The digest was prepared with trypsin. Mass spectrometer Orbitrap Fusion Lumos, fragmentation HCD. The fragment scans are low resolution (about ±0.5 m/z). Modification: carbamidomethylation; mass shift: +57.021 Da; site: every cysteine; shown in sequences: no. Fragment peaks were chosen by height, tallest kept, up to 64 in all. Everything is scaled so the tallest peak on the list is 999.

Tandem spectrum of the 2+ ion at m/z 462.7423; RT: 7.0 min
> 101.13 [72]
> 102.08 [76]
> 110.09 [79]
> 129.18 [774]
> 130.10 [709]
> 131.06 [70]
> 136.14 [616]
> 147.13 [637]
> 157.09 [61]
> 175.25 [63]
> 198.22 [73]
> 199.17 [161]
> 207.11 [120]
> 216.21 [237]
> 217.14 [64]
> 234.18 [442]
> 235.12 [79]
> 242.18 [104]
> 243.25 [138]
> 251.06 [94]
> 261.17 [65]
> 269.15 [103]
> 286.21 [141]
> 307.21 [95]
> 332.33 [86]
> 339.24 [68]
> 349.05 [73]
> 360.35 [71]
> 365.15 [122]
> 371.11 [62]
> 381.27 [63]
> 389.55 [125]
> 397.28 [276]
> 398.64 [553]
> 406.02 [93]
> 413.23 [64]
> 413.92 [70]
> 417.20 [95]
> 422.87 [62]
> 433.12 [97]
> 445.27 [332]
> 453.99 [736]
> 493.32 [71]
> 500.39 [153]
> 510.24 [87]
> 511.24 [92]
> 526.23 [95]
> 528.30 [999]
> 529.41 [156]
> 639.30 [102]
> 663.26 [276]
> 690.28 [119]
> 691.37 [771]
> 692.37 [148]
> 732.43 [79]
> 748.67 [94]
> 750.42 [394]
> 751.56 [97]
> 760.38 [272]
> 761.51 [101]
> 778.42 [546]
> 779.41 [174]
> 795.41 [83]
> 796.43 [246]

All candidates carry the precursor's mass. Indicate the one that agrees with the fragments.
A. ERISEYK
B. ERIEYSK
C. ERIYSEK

(B)
Number of matched b and y ions: 9 for A, 12 for B and 8 for C.

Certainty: 0.99
Peaks accounted for: y1 +K at 147.13, y2 +S at 234.18, y3 +Y at 397.28, y4 +E at 526.23, y5 +I at 639.30, y6 +R at 795.41, y6^2+ at 398.64, b2 +ER at 286.21, b4 +IE at 528.30, b5 +Y at 691.37, b6 +S at 778.42, y1-H2O at 129.18, y2-H2O at 216.21, b2-NH3 at 269.15, b3-H2O at 381.27, b4-H2O at 510.24, b4-NH3 at 511.24, b6-H2O at 760.38, a1 at 102.08, p-H2O^2+ at 453.99, imm. Y at 136.14, b4 M+1 at 529.41, b5 M+1 at 692.37, b6-H2O M+1 at 761.51, b6 M+1 at 779.41